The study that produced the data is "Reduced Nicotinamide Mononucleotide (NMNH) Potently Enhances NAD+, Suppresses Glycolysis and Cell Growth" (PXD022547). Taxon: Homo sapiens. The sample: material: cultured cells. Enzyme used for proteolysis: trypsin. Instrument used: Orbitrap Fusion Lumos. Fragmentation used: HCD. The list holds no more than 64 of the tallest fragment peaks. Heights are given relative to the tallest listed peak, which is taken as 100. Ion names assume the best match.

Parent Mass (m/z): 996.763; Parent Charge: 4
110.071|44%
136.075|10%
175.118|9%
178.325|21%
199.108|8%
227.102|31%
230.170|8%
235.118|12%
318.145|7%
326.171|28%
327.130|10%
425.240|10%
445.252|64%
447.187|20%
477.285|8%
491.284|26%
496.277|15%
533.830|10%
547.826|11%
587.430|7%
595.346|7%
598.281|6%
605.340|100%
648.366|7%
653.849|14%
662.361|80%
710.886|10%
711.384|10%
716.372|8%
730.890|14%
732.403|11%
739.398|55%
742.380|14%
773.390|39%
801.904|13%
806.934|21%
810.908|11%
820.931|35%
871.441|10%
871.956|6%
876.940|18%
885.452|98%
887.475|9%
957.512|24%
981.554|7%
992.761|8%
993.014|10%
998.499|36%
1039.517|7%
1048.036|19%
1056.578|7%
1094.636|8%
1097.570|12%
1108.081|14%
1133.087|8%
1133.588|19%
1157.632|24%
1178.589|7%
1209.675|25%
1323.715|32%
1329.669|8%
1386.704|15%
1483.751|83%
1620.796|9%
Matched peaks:
mz,ion
175.12,y1 +R
445.25,y4 +GNV
716.37,y7 +GVD
773.39,y8 +G
957.51,y10 +AI
1056.58,y11 +V
1157.63,y12 +T
1329.67,y14 +GD
1386.70,y15 +G
1483.75,y16 +P
742.38,y16^2
1620.80,y17 +H
810.91,y17^2
1108.08,y23^2
587.43,b1 +[TMT6plex]-K[TMT6plex]
981.55,b4 +C[Carbamidomethyl]FS
491.28,b4^2
1094.64,b5 +I
547.83,b5^2
1209.68,b6 +D
605.34,b6^2
1323.72,b7 +N
662.36,b7^2
710.89,b8^2 +P
739.40,b9^2 +G
820.93,b10^2 +Y
885.45,b11^2 +E
998.50,b13^2 +PE
1048.04,b14^2 +V
1097.57,b15^2 +V
1133.09,b16^2 +A
801.90,y17-18^2
653.85,b7-17^2
730.89,b9-17^2
876.94,b11-17^2
1039.52,b14-17^2
199.11,int EP-28
227.10,int EP
235.12,int HP
318.15,int PGY
326.17,int PEV
327.13,int DNP
425.24,int PEVV
447.19,int PGYE
496.28,int PEVVA
595.35,int PEVVAV
110.07,immonium H
136.08,immonium Y
230.17,whole tag
711.38,b8^2 13C
1133.59,b16^2 13C
ID: [TMT6plex]-K[TMT6plex]C[Carbamidomethyl]FSIDNPGYEPEVVAVHPGGDTVAIGGVDGNVR (very strong, 99%)
Modified residues: a TMT 6/10/11-plex tag on the N-terminus, a TMT 6/10/11-plex tag on K1 and carbamidomethylation on C2 | Monoisotopic mass: 3983.0253 Da | Bond coverage: 24 of 33 | Residues the ladder does not order: C2-S4, P12-E13, G21-D22, A25-I26, G28-D30, G31-V33